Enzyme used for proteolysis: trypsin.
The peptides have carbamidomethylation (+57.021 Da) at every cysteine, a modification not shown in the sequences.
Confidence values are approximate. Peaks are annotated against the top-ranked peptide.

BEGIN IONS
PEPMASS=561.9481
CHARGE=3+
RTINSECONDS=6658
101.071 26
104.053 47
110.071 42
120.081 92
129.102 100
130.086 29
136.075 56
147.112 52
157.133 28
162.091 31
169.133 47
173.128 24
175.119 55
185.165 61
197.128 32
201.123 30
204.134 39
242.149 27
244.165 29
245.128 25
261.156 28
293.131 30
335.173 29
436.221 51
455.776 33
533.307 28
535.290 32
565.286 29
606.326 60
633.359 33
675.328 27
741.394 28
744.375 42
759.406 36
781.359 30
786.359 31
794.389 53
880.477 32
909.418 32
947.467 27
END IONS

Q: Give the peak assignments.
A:
147.112  y1 +K
204.134  y2 +G
335.173  y3 +M
436.221  y4 +T
535.290  y5 +V
606.326  y6 +A
794.389  y8 +GM
759.406  b7
947.467  b9 +MG
675.328  b13^2
129.102  y1-H2O
130.086  y1-NH3
741.394  b7-H2O
104.053  Imm-M

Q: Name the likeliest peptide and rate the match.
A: KPLTMTSMGMAVTMGK
Chance of being right: 0.99

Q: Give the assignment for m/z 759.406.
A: m/z: 759.406 | Ion: b7 | Description: the first 7 residues (KPLTMTS), charge 1+

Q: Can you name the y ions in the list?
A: y1, y2, y3, y4, y5, y6 and y8.